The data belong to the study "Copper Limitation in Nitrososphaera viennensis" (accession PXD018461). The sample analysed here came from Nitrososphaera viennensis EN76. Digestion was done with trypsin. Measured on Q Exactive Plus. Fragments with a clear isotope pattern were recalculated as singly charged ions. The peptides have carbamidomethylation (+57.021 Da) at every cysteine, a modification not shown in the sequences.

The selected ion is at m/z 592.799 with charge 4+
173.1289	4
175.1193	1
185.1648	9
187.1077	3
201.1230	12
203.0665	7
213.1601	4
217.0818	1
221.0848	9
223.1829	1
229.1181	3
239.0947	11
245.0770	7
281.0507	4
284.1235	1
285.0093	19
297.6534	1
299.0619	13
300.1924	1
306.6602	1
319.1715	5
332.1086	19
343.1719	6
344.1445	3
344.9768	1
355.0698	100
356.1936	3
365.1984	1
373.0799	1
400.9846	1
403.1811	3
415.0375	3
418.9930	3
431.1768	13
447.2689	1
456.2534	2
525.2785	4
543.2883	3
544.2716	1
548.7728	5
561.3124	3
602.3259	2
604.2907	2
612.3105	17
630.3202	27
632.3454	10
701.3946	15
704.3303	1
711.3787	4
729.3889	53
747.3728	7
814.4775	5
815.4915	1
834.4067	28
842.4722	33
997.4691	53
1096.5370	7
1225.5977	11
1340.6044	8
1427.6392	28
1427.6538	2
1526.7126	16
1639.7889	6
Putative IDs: {"RADISSVLVSDEVYSDANKGSR": 0.99}
Modified residues: none; Elemental formula: C98H162N30O38; Explained intensity: 71%; Bond coverage: 17 of 21; Organism: Nitrososphaera viennensis; Neutral mass: 2367.167 Da; Residues whose order the peaks leave open: R1-D3, D11-E12, G20-S21
Fragment ions:
m/z 729.3889: b7
m/z 997.4691: y9
m/z 842.4722: b8
m/z 834.4067: y8
m/z 1427.6392: y13
m/z 630.3202: b6
m/z 332.1086: int(SDE)
m/z 612.3105: b6-H2O
m/z 1526.7126: y14
m/z 701.3946: a7
m/z 431.1768: int(VSDE)
m/z 201.1230: int(IS)
m/z 632.3454: y6
m/z 185.1648: int(VL-CO)
m/z 1340.6044: y12
m/z 203.0665: int(SD)
m/z 245.0770: int(DE)
m/z 747.3728: y7
m/z 1096.5370: y10
m/z 343.1719: b3
m/z 1639.7889: y15
m/z 319.1715: y3
m/z 814.4775: a8
m/z 548.7728: y10 2+
m/z 711.3787: b7-H2O
m/z 173.1289: int(IS-CO)
m/z 213.1601: int(VL)
m/z 525.2785: b5-H2O
m/z 561.3124: y5
m/z 403.1811: int(DISS)
m/z 356.1936: b7-H2O 2+
m/z 344.1445: int(DEV)
m/z 229.1181: int(DI)
m/z 187.1077: int(SV)
m/z 543.2883: b5
m/z 604.2907: y11-H2O 2+
m/z 456.2534: b4
m/z 602.3259: a6
m/z 365.1984: b7 2+
m/z 175.1193: y1
m/z 306.6602: b6-H2O 2+
m/z 447.2689: y4
m/z 300.1924: int(SVL)
m/z 217.0818: int(DE-CO)